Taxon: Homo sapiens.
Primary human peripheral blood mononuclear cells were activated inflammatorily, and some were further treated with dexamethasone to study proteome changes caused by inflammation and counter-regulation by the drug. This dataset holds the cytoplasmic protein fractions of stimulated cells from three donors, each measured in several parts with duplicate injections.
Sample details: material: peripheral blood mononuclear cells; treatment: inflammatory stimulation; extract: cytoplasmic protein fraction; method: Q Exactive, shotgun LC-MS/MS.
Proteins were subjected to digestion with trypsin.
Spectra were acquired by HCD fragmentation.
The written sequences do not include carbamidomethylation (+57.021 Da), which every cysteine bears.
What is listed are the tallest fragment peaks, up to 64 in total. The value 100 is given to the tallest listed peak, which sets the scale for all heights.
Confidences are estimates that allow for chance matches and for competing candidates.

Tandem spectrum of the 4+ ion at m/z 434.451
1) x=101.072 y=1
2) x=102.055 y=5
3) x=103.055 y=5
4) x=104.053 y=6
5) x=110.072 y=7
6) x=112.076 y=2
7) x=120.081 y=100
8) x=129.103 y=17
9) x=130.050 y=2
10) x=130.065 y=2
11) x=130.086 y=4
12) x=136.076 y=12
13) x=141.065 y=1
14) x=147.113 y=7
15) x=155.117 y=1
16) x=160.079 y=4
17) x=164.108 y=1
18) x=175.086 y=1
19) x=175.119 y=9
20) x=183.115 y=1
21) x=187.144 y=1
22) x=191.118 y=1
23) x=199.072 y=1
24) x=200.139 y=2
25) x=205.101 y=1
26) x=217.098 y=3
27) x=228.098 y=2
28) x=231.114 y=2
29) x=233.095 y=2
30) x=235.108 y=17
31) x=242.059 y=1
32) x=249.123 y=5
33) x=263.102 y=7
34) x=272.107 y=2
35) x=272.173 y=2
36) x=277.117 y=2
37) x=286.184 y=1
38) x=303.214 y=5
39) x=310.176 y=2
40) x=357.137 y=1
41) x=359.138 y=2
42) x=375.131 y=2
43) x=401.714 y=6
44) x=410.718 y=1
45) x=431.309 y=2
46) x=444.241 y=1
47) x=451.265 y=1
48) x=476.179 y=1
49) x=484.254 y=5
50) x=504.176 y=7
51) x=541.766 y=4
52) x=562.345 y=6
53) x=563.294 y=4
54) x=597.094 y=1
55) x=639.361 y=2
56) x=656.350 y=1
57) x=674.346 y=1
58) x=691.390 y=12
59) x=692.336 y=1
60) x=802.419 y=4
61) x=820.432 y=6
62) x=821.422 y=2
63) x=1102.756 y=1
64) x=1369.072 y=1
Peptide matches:
#1 MTGSEFDFEEMKRK 99%
PTMs: none
Chemical formula: C74H115N19O25S2
Calculated mass: 1733.7753 Da
Explained intensity: 70%
Source protein: Rab GDP dissociation inhibitor beta (GDI2, P50395)
Observed mass: 1733.775 Da
Residues whose order the peaks leave open: M1-T2, G3-F6
Peak assignments:
102.055,imm. E
104.053,imm. M
120.081,imm. F
129.103,y1-H2O
130.086,y1-NH3
147.113,y1
205.101,a2
233.095,b2
235.108,internal FD-CO
249.123,internal EF-CO
263.102,internal FD
272.107,b3-H2O
277.117,internal EF
286.184,y2-NH3
303.214,y2
359.138,b4-H2O
401.714,y6-H2O^2+
410.718,y6^2+
431.309,y3
484.254,y7^2+
541.766,y8^2+
562.345,y4
691.390,y5
802.419,y6-H2O
820.432,y6